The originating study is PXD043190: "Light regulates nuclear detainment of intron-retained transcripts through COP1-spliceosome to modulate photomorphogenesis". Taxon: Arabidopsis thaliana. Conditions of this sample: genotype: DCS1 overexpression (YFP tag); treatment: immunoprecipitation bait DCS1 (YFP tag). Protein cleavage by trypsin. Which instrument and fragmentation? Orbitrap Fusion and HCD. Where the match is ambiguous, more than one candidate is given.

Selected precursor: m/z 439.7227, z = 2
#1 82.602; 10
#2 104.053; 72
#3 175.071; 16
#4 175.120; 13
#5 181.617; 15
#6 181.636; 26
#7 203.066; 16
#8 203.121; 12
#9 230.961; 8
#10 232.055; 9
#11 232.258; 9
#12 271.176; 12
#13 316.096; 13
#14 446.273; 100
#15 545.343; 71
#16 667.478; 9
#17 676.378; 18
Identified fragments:
  104.05 imm M
  175.07 a2
  175.12 y1
  203.07 b2
  271.18 y2-NH3
  316.10 b3-H2O
  446.27 y4
  545.34 y5
  676.38 y6
Top hit: DSMVSALR
Certainty: almost certain
PTMs: none
Calculated mass: 877.4328 Da
Mass error: -2.2 ppm
Explained intensity: 77%
Cleavages seen: 4 of 7
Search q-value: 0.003
Neutral mass: 877.431 Da
Residues the ladder does not order: D1-S2, S5-L7